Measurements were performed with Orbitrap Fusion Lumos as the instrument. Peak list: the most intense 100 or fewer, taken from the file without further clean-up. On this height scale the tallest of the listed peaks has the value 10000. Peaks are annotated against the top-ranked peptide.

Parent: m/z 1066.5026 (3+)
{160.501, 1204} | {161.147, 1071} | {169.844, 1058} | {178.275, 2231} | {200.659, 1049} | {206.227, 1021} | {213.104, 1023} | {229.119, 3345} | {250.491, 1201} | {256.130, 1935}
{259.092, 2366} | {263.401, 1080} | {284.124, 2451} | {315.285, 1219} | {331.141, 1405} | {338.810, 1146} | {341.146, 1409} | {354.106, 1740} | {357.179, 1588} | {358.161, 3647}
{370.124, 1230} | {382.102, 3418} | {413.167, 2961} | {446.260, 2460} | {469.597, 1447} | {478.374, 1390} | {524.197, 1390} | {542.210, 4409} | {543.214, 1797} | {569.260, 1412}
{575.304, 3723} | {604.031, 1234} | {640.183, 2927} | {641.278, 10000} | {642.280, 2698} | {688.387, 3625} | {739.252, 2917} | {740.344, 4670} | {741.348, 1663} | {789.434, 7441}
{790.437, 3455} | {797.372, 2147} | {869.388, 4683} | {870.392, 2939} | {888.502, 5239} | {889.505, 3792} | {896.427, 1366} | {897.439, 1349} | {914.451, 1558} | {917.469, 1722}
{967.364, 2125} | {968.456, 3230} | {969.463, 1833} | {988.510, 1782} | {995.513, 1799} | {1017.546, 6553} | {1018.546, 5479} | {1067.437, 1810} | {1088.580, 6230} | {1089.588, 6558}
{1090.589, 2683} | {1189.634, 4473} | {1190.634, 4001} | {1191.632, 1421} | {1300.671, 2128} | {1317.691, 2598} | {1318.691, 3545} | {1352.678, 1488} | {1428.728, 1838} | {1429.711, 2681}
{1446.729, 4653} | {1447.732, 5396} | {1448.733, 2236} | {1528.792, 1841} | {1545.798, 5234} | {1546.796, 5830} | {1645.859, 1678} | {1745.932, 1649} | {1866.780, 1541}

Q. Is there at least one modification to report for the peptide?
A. Yes. Modification list: phosphorylation on S1.

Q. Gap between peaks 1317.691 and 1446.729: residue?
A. The two peaks differ by 129.038; this matches glutamate (E), residue mass 129.043.

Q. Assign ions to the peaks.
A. b6-H3PO4 641.278, y7 789.434, y10+i 1089.588, y9 1017.546, y10 1088.580, y14+i 1546.796, y9+i 1018.546, y13+i 1447.732, y8 888.502, y14 1545.798, b8-H3PO4 869.388, b7-H3PO4 740.344, y13 1446.729, y11 1189.634, b5-H3PO4 542.210, y11+i 1190.634, y8+i 889.505, y5 575.304, internal VEE 358.161, y6 688.387, y12+i 1318.691, y7+i 790.437, b3 382.102, internal VE 229.119, b9-H3PO4 968.456, b4-H3PO4 413.167, b8-H3PO4+i 870.392, b5 640.183, b6 739.252, b6-H3PO4+i 642.280, y10+2i 1090.589, y13-NH3 1429.711, y12 1317.691, y4 446.260, b3-H3PO4 284.124, internal EE 259.092, y13+2i 1448.733, y12-NH3 1300.671, b8 967.364, y13-H2O 1428.728, b9-H3PO4+i 969.463, b5-H3PO4+i 543.214, a3 354.106, b7-H3PO4+i 741.348, internal EVQ 357.179, y11+2i 1191.632

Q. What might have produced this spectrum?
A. S(ph)DVEEVVEVQEETVVEQTAEVTIEDALK
Confidence: 99%

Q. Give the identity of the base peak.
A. It is b6-H3PO4 at m/z 641.278: the first 6 residues (SDVEEV), charge 1+ after loss of phosphoric acid.

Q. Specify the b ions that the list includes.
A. b3, b5, b6 and b8.

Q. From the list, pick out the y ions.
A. y4, y5, y6, y7, y8, y9, y10, y11, y12, y13 and y14.